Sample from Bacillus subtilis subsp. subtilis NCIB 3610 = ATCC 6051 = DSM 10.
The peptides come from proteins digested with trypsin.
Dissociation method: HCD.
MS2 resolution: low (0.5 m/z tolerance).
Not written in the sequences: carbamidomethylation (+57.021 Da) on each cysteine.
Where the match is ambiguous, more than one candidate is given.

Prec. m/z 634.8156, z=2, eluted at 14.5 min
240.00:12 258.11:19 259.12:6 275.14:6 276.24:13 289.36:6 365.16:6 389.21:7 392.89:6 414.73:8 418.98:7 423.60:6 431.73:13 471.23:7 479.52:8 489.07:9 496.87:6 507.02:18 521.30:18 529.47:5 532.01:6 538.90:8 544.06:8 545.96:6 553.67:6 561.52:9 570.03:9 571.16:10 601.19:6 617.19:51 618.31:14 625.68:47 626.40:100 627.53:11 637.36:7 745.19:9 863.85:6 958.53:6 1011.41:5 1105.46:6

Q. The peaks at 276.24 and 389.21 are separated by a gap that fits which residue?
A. Here the gap is 112.97, a match for leucine or isoleucine (L/I) with its residue mass of 113.08.

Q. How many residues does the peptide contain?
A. Its length is 10 residues.

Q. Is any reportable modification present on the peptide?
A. No, there is none to report.

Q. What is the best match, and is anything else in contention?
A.
1. QEEHNNKLEK, very strong, 99%

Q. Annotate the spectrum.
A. {"276.24": "y2", "389.21": "y3", "745.19": "y6", "1011.41": "y8", "571.16": "y9^2", "258.11": "b2", "240.00": "b2-H2O", "1105.46": "b9-NH3", "625.68": "parent-H2O^2"}

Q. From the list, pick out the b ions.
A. b2.